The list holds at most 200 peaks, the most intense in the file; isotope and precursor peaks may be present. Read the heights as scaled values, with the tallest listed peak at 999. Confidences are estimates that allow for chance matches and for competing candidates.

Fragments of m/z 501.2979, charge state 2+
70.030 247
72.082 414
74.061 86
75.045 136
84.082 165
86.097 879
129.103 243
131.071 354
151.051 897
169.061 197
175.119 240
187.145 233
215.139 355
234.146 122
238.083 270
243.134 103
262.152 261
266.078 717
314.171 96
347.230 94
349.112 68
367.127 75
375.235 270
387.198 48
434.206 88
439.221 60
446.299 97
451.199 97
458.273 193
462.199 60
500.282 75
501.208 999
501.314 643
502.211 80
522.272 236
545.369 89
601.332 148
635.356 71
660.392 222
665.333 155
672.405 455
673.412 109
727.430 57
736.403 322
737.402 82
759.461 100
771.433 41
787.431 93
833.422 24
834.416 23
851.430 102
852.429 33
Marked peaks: V immonium = 72.082, K-NH3 immonium = 84.082, L/I immonium = 86.097, y1-H2O = 129.103, a2 = 215.139, y2 = 234.146, b2 = 243.134, int. VDV = 314.171, y3 = 347.230, b4-H2O = 439.221, y4 = 446.299, y5 = 545.369, y6 = 660.392, y7 = 759.461
Likeliest peptide: ELVDVVLSK
P(correct): 0.99
Close rivals: n/a
Modified residues: none
Theoretical neutral mass: 1000.5805 Da
Mass error: +0.8 ppm
Explained intensity: 27%
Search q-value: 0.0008
Precursor neutral mass: 1000.581 Da

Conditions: The biological material was derived from Plasmodium falciparum 3D7. The sample: strain: 3D7. Proteins were cut into peptides with trypsin. Instrument = Q Exactive HF-X; fragmentation = HCD.